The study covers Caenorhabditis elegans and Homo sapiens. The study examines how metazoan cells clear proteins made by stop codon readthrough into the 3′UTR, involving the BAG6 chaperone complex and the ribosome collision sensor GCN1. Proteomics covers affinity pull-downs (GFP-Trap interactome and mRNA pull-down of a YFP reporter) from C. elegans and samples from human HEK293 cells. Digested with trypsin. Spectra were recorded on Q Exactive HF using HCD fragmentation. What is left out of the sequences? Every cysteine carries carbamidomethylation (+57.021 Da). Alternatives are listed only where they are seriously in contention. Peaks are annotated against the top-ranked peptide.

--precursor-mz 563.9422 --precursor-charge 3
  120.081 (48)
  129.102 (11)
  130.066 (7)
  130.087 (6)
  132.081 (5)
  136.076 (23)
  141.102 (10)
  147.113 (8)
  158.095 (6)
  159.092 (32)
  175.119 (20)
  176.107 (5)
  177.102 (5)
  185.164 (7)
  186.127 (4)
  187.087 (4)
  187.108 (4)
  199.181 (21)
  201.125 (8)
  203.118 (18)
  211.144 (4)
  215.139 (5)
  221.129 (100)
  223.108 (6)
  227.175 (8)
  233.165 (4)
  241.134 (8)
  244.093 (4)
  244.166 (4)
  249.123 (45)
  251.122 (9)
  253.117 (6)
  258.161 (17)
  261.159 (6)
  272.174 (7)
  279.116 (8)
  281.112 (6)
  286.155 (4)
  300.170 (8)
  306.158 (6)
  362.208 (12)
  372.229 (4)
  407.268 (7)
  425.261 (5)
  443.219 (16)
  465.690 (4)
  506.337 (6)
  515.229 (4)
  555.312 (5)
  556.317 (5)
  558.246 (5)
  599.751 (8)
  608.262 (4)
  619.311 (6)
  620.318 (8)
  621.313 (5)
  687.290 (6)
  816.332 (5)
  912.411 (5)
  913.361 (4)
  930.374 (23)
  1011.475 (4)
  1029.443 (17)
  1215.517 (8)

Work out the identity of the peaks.
y1+ (175.119); y2+ (306.158); y3+ (443.219); y4+ (558.246); y5+ (687.290); y6+ (816.332); y7+ (930.374); y7++ (465.690); y8+ (1029.443); y8++ (515.229); y9+ (1215.517); y9++ (608.262); b2+ (249.123); b3+ (362.208); y1-NH3+ (158.095); y9-NH3++ (599.751); a2+ (221.129); int(LI-CO) (199.181); int(LI) (227.175); int(FL-CO) (233.165); int(NE) (244.093); int(WV-CO) (258.161); int(FL) (261.159); int(IW-CO) (272.174); int(WV) (286.155); int(IW) (300.170); Imm-F (120.081); Imm-W (159.092)

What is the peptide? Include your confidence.
TFLIWVNEEDHMR
Confidence: 99%
Next best: none found

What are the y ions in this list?
y1, y2, y3, y4, y5, y6, y7, y8 and y9.